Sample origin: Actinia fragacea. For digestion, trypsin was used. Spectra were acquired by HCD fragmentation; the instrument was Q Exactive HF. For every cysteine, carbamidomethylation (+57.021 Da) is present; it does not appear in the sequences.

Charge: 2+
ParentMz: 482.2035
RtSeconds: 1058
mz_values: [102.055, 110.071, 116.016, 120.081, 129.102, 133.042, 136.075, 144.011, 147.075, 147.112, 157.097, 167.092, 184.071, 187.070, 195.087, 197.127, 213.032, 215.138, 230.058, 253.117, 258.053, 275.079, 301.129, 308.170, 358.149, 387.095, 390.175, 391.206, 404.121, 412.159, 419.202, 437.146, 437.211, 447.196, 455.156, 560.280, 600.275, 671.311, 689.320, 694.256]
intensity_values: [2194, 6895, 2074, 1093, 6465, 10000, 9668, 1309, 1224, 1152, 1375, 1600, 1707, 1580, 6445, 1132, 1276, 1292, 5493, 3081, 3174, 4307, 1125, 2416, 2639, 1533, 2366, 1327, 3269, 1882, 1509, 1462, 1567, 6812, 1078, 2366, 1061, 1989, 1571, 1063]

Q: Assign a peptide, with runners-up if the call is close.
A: CNEIGHYA - 99%

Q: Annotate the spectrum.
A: imm(E) at 102.055; imm(H) at 110.071; a1 at 133.042; imm(Y) at 136.075; internal-GH-CO at 167.092; internal-GH at 195.087; y2 at 253.117; b2-NH3 at 258.053; b2 at 275.079; internal-HY at 301.129; internal-IGH at 308.170; internal-GHY at 358.149; b3-NH3 at 387.095; y3 at 390.175; b3 at 404.121; internal-EIGH at 437.211; y4 at 447.196; y5 at 560.280; y6-H2O at 671.311; y6 at 689.320; b6-NH3 at 694.256

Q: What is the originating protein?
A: Cellular nucleic acid-binding protein-like (LOC116305876, A0A6P8IX35, Actinia tenebrosa), residues 186 to 193.